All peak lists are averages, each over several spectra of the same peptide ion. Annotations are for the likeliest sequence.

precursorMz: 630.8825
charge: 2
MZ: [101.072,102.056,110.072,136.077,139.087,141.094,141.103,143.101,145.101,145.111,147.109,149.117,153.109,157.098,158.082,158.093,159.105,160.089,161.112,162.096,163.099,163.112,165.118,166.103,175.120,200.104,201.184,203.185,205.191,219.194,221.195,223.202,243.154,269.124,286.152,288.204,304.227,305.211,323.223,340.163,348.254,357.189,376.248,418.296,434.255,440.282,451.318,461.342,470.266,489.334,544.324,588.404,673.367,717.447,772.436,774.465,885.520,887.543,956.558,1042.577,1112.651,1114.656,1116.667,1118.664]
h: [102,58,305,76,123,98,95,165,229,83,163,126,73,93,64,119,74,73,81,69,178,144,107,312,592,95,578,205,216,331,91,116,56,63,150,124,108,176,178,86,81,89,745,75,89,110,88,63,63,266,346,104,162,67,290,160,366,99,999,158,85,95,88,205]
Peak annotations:
175.120 → y1+
544.324 → y5+
673.367 → y6+
772.436 → y7+
885.520 → y8+
376.248 → b1+
489.334 → b2+
588.404 → b3+
717.447 → b4+
774.465 → b5+
887.543 → b6+
158.093 → y1-NH3+
286.152 → y2-NH3+
357.189 → y3-NH3+
470.266 → y4-NH3+
434.255 → y8-H2O++
348.254 → a1+
461.342 → a2+
101.072 → immonium Q
102.056 → immonium E
305.211 → intact tag
Putative IDs:
#1 (+304.21)-AIVEGLAQR | very high
Calculated monoisotopic mass: 1259.7504 Da
Share of listed intensity explained: 38%
Cleavages seen: 7 of 8
Source protein: Chaperone protein ClpB (clpB, P63284)
Protein's organism: Escherichia coli
Stretches of unproven order: A7-Q8

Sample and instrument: Sample organism: Escherichia coli. Tandem mass spectra were obtained by HCD.